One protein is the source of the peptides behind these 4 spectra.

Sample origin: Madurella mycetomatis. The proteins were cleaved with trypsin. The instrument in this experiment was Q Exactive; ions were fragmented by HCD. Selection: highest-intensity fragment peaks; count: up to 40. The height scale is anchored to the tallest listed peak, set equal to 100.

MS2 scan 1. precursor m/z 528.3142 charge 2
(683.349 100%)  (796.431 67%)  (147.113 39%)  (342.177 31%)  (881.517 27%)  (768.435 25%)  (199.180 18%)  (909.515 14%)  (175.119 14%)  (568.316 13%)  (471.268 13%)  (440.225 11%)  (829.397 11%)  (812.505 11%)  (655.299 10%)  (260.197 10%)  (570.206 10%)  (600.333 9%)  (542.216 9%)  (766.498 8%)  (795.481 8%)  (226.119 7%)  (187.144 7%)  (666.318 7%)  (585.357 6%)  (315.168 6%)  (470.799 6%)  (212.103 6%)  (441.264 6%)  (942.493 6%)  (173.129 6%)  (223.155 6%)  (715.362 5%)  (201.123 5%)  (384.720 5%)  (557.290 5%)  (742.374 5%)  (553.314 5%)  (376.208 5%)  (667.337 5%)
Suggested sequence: DKARPDLIK (99%)
Matched peaks:
- y1, 147.113
- b2-H2O, 226.119
- y2, 260.197
- b3, 315.168
- b6++, 342.177
- internal ARPD, 440.225
- y8++, 470.799
- b4, 471.268
- b5, 568.316
- y5, 585.357
- b6-NH3, 666.318
- b6, 683.349
- a7, 768.435
- y7-NH3, 795.481
- b7, 796.431
- y7, 812.505
- a8, 881.517
- b8, 909.515

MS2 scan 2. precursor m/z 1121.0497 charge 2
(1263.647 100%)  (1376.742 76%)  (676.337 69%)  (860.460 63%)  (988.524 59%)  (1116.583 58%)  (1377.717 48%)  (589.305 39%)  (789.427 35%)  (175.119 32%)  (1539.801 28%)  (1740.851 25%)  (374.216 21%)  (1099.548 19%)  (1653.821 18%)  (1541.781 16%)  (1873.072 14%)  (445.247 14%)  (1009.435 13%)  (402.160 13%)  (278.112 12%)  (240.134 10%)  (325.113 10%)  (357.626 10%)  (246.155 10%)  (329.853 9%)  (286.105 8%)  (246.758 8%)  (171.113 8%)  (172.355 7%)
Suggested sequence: VAGDSASNYLFQQALSGSAGAAR (99%)
Matched peaks:
- b2, 171.113
- y1, 175.119
- y2, 246.155
- internal NY, 278.112
- y4, 374.216
- y5, 445.247
- y7, 589.305
- y8, 676.337
- y9, 789.427
- y10, 860.460
- y11, 988.524
- y12-NH3, 1099.548
- y12, 1116.583
- y13, 1263.647
- y14, 1376.742
- y15, 1539.801
- y16, 1653.821
- y17, 1740.851

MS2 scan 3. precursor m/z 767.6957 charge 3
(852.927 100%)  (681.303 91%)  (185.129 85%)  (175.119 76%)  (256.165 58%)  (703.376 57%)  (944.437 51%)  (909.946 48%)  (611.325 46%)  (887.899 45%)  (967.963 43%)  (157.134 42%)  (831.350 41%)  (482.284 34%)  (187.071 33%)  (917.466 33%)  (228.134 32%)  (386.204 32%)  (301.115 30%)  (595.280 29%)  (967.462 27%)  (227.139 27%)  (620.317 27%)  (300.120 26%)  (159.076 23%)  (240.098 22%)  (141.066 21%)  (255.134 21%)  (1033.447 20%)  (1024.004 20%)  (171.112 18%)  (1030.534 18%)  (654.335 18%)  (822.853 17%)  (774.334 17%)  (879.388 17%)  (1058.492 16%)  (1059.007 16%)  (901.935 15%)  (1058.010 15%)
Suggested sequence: GEGGILLNADGDRFC[+57.0215]DELGHR (99%)
Matched peaks:
- a2, 159.076
- internal GI, 171.112
- y1, 175.119
- b2, 187.071
- internal LN, 228.134
- b4, 301.115
- y4, 482.284
- y9++, 595.280
- y5, 611.325
- y11++, 681.303
- y13++, 774.334
- y14-NH3++, 822.853
- y14++, 831.350
- y15-NH3++, 879.388
- y15++, 887.899
- y16++, 944.437
- y8, 1033.447
- y19++, 1058.010

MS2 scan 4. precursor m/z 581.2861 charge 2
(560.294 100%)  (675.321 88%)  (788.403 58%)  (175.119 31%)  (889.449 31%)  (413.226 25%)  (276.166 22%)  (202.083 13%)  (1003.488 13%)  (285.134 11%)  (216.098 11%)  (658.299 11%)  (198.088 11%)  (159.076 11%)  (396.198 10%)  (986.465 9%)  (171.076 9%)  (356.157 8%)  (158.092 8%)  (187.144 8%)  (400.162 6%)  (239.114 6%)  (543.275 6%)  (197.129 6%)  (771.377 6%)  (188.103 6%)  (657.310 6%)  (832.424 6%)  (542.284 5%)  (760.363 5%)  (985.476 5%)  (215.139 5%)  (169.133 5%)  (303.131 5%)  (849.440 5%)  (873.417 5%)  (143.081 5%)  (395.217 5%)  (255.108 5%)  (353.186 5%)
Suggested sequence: ASNTLDFHTR (99%)
Matched peaks:
- y1-NH3, 158.092
- b2, 159.076
- y1, 175.119
- internal TL-CO, 187.144
- internal NT-CO, 188.103
- internal TL-H2O, 197.129
- internal NT-H2O, 198.088
- internal SN, 202.083
- internal TL, 215.139
- internal NT, 216.098
- internal HT, 239.114
- b3-H2O, 255.108
- y2, 276.166
- internal FH, 285.134
- internal SNT, 303.131
- b4-H2O, 356.157
- y3-H2O, 395.217
- y3-NH3, 396.198
- internal DFH, 400.162
- y3, 413.226
- y4-H2O, 542.284
- y4, 560.294
- y5-H2O, 657.310
- y5-NH3, 658.299
- y5, 675.321
- y6-NH3, 771.377
- y6, 788.403
- y7, 889.449
- y8-H2O, 985.476
- y8-NH3, 986.465
- y8, 1003.488

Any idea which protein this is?
fumarate reductase (NADH) (MMYC01_206664, A0A175VVK1).

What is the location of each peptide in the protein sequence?
DKARPDLIK (78-86), GEGGILLNADGDRFCDELGHR (272-292), ASNTLDFHTR (318-327), VAGDSASNYLFQQALSGSAGAAR (454-476).

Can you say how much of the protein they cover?
Together they cover 63 out of 619 residues (10%).